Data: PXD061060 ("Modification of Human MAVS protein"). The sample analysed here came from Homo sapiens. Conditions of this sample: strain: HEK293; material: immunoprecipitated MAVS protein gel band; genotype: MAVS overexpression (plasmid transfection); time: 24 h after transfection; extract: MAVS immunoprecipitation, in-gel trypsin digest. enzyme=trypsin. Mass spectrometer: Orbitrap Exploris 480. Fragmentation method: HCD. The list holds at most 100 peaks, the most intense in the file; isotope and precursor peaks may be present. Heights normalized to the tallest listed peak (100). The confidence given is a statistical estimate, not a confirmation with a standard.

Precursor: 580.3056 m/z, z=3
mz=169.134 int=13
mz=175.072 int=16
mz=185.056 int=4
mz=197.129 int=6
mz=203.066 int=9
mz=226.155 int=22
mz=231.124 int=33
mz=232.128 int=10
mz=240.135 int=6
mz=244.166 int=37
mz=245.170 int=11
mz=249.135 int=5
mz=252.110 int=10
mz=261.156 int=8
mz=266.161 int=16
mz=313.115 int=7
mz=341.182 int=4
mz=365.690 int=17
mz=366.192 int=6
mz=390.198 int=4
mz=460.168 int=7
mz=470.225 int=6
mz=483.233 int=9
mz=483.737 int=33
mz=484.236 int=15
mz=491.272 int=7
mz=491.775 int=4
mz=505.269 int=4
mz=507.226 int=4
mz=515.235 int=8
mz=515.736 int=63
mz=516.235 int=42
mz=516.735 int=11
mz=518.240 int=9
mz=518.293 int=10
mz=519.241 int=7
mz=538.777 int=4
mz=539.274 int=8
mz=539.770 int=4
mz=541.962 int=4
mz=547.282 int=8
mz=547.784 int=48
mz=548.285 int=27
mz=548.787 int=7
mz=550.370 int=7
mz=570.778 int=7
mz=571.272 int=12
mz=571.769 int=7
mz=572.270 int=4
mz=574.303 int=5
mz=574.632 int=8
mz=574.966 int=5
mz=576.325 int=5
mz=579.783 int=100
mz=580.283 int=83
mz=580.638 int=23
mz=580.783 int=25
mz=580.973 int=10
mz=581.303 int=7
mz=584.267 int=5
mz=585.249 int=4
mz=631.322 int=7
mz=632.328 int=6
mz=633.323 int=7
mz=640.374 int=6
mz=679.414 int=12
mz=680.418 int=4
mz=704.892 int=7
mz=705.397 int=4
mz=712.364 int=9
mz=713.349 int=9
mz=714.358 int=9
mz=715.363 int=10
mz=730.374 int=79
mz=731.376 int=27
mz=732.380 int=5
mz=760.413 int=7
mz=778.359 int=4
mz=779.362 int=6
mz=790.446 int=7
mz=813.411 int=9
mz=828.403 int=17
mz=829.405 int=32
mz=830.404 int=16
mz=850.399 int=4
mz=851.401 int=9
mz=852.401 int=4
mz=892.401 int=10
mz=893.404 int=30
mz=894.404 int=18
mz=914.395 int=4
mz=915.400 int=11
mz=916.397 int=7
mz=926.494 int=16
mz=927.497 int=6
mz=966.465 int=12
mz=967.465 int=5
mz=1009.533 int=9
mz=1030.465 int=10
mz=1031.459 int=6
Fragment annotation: y6+ = 730.374; y6+ 13C = 731.376; y6++ = 365.690; a2+ = 175.072; y8+ = 926.494; y4+ = 518.293; y6-H2O+ = 712.364; y6-NH3+ = 713.349; b9+ = 1009.533; b7+ = 813.411; b2+ = 203.066; p-NH3+++ = 574.632; y2+ = 261.156; y5+ = 633.323; b4+ = 460.168; b3-H2O+ = 313.115; y12++ = 704.892; y13-NH3++ = 760.413; y8+ 13C = 927.497; internal PDKE = 470.225; y6++ 13C = 366.192; y11++ = 640.374; p-H2O+++ = 574.303; y10++ = 576.325; internal PDKEN = 584.267; p-NH3+++ 13C = 574.966; y6+ 13C2 = 732.380; internal PDK = 341.182; y12++ 13C = 705.397; y3+ = 390.198; b2-H2O+ = 185.056; y14+++ = 541.962; b9++ = 505.269
What it could be:
- DSQEKPKPVPDKENK - very strong
Modifications: none
Formula: C74H123N21O27
Bonds covered: 11 of 14
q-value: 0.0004
Species: Homo sapiens
Order not fixed by the main ion series: P6-K7, P8-V9, N14-K15